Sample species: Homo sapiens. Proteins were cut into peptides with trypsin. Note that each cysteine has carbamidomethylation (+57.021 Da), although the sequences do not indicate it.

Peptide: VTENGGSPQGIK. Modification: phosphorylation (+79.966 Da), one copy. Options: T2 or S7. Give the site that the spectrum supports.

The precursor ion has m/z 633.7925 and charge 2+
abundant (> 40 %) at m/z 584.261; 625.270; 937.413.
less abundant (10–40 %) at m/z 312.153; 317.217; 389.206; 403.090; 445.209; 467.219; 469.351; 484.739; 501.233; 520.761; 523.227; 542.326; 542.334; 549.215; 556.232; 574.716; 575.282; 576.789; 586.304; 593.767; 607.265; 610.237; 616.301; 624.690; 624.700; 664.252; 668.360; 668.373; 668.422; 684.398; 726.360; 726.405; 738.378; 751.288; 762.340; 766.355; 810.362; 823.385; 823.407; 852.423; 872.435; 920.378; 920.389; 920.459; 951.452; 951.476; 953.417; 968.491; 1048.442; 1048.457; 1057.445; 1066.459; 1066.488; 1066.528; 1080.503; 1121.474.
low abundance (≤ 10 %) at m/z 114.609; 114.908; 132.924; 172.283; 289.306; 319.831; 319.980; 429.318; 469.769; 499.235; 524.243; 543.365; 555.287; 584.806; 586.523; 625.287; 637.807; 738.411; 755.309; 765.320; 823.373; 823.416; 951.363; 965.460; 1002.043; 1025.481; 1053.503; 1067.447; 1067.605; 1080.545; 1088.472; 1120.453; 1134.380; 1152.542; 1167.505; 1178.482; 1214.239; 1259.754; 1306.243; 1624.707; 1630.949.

The modification sits at S7, so the peptide is VTENGGS[Phospho]PQGIK. S7 accounts for y7 at 766.355, y9 at 937.413 and y10 at 1066.459, which T2 cannot do.

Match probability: 99%
Fragment matches:
mz,ion
312.153,b3-H2O
317.217,y3
484.739,y10-H3PO4++
501.233,b5
542.326,y5
584.261,y11++
584.806,p-H3PO4++
625.270,p-NH3++
668.373,y7-H3PO4
766.355,y7
823.373,y8
920.389,y9-NH3
937.413,y9
968.491,y10-H3PO4
1048.442,y10-H2O
1066.459,y10
1120.453,b11
1167.505,y11